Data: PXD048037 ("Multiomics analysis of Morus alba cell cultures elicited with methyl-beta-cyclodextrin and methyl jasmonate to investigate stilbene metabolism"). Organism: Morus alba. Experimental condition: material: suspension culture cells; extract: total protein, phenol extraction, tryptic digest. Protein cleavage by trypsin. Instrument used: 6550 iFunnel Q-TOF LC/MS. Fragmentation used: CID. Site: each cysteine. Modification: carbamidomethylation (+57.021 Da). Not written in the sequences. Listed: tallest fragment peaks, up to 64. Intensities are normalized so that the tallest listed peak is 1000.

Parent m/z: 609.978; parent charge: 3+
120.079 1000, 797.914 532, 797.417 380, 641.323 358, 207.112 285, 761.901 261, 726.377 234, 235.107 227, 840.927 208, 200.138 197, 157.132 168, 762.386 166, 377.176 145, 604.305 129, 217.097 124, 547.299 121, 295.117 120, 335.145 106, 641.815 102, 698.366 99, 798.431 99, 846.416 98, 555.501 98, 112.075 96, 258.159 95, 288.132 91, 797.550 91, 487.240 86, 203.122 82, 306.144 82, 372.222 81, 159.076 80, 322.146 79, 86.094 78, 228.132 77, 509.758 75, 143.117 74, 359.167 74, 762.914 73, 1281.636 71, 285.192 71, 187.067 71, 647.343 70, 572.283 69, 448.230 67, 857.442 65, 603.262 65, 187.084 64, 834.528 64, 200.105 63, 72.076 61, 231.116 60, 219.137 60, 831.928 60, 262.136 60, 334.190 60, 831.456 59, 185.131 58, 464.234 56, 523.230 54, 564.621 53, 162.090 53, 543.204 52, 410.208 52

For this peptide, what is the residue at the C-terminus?
R = arginine.

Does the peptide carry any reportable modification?
No, there is none to report.

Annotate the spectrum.
335.15 (y2 +CR), 448.23 (y3 +I), 831.46 (y7), 1281.64 (y11), 641.32 (y11^2+), 726.38 (y13^2+ +GL), 761.90 (y14^2+ +A), 797.42 (y15^2+ +A), 840.93 (y16^2+ +S), 235.11 (b2 +FS), 306.14 (b3 +A), 377.18 (b4 +A), 831.93 (y16-H2O^2+), 217.10 (b2-H2O), 288.13 (b3-H2O), 359.17 (b4-H2O), 207.11 (a2), 604.31 (precursor-NH3^3+), 159.08 (SA internal), 86.09 (imm. L/I), 120.08 (imm. F), 797.91 (y15^2+ isotope)

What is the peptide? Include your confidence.
FSAAGLPHSEIAAQICR (confidence 99%)

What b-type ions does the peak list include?
b2, b3 and b4.

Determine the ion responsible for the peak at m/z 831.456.
The peak at m/z 831.456 belongs to y7, i.e. the last 7 residues (IAAQICR), charge 1+.

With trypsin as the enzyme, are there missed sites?
Missed sites: 0.

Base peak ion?
m/z 120.079, ion imm. F, the immonium ion of phenylalanine.